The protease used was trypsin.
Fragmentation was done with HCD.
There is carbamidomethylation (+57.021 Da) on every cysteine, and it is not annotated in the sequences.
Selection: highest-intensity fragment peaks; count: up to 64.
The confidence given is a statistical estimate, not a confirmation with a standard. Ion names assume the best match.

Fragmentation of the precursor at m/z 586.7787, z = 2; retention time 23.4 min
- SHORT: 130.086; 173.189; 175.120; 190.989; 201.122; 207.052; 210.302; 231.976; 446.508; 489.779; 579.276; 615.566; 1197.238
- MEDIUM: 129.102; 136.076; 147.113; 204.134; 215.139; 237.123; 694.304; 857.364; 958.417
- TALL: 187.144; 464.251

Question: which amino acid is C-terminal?
K = lysine.

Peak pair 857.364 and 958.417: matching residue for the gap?
The step is 101.053; threonine (T) has residue mass 101.048 and matches it.

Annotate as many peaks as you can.
y1 at 147.113, y2 at 204.134, y4 at 464.251, y5 at 579.276, y6 at 694.304, y7 at 857.364, y8 at 958.417, b2 at 215.139, y1-H2O at 129.102, y1-NH3 at 130.086, a2 at 187.144, imm(Y) at 136.076

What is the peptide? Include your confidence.
TLTYDDPYGK (99%)

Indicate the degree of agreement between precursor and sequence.
The error is +2.7 ppm, given a calculated m/z of 586.7771.

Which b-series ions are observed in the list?
b2.